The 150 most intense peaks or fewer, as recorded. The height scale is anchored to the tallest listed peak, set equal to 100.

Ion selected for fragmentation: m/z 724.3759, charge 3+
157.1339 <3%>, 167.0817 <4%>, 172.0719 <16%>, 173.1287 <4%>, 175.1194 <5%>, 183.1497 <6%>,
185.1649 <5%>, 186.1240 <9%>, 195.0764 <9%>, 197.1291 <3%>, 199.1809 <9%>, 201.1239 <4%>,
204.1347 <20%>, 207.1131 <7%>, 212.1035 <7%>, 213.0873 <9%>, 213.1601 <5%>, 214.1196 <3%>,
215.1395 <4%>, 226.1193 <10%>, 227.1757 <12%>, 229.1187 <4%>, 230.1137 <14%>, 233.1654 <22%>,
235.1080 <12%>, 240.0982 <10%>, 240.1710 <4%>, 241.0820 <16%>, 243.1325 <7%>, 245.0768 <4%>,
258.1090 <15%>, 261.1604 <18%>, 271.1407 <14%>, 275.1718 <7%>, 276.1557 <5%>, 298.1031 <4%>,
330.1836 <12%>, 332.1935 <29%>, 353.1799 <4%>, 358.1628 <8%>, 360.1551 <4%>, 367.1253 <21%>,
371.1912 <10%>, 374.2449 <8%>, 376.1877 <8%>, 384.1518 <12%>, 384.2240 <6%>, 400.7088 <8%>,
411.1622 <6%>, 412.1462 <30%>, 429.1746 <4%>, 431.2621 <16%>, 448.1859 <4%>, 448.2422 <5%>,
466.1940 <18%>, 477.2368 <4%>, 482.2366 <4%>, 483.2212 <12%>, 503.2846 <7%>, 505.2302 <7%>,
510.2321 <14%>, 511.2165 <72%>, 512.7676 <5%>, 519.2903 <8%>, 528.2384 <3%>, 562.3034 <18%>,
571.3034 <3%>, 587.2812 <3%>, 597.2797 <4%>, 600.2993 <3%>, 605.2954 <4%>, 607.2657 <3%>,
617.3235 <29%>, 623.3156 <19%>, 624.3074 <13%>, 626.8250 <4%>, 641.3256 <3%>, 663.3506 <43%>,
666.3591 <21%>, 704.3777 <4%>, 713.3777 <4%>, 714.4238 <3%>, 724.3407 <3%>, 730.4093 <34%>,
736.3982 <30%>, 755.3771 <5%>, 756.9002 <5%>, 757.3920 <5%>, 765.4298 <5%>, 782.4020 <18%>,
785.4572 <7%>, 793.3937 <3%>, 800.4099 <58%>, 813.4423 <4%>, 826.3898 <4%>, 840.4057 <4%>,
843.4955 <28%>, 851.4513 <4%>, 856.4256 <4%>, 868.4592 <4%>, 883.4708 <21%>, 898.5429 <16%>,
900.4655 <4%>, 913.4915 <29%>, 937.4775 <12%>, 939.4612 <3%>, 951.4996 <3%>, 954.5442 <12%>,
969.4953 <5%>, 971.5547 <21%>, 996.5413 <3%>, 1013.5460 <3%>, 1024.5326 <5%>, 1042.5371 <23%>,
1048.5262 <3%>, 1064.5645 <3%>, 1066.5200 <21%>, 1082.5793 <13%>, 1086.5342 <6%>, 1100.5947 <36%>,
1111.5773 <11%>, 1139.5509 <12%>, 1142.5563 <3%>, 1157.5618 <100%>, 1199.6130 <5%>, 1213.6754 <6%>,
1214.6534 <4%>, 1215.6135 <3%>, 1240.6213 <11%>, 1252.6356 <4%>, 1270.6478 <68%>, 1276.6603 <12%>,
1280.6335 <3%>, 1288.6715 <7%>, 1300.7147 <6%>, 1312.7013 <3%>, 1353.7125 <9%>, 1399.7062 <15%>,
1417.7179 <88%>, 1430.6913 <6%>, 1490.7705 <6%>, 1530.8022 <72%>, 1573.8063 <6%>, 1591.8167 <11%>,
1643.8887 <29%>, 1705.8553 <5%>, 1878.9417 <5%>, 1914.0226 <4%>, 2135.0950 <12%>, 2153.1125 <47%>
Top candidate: QEGNVILFIDELHTMVGAGK
Estimated confidence: very strong
Formula: C96H155N25O30S; Precursor mass error: -1.6 ppm; Explained intensity: 63%; Cleavages seen: 16 of 19; Precursor neutral mass: 2170.106 Da; Residues whose order the peaks leave open: Q1-E2, G3-N4, G19-K20
Fragment assignments: 204.1347 -> y2, 275.1718 -> y3, 332.1935 -> y4, 431.2621 -> y5, 562.3034 -> y6, 663.3506 -> y7, 800.4099 -> y8, 400.7088 -> y8 2+, 913.4915 -> y9, 1042.5371 -> y10, 1157.5618 -> y11, 1270.6478 -> y12, 1417.7179 -> y13, 1530.8022 -> y14, 1643.8887 -> y15, 1914.0226 -> y18, 258.1090 -> b2, 429.1746 -> b4, 528.2384 -> b5, 641.3256 -> b6, 186.1240 -> y2-H2O, 782.4020 -> y8-H2O, 448.2422 -> y9-H2O 2+, 1024.5326 -> y10-H2O, 512.7676 -> y10-H2O 2+, 1139.5509 -> y11-H2O, 1252.6356 -> y12-H2O, 626.8250 -> y12-H2O 2+, 1399.7062 -> y13-H2O, 756.9002 -> y14-H2O 2+, 757.3920 -> y14-NH3 2+, 813.4423 -> y15-H2O 2+, 240.0982 -> b2-H2O, 241.0820 -> b2-NH3, 298.1031 -> b3-NH3, 411.1622 -> b4-H2O, 412.1462 -> b4-NH3, 510.2321 -> b5-H2O, 511.2165 -> b5-NH3, 623.3156 -> b6-H2O, 736.3982 -> b7-H2O, 883.4708 -> b8-H2O, 1111.5773 -> b10-H2O, 1240.6213 -> b11-H2O, 1353.7125 -> b12-H2O, 1490.7705 -> b13-H2O, 1591.8167 -> b14-H2O, 1878.9417 -> b17-H2O, 230.1137 -> a2, 172.0719 -> int(GN), 185.1649 -> int(VI-CO), 199.1809 -> int(IL-CO), 201.1239 -> int(ID-CO), 213.1601 -> int(VI), 214.1196 -> int(NV), 215.1395 -> int(EL-CO), 227.1757 -> int(IL), 229.1187 -> int(ID), 233.1654 -> int(LF-CO), 243.1325 -> int(EL), 245.0768 -> int(DE), 261.1604 -> int(LF), 271.1407 -> int(GNV), 358.1628 -> int(IDE), 374.2449 -> int(ILF), 376.1877 -> int(FID), 384.2240 -> int(GNVI), 505.2302 -> int(FIDE)

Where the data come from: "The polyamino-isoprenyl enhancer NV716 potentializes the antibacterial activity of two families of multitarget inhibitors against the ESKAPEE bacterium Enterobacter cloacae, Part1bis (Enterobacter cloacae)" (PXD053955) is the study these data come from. Organism: Enterobacter cloacae. The sample: strain: ATCC 23355; material: cell lysate; extract: streptavidin enrichment of click-labelled proteins. The peptides come from proteins digested with trypsin. MS/MS acquired on Q Exactive Plus. Processing: isotope clusters collapsed and converted to charge 1; other peaks left as measured.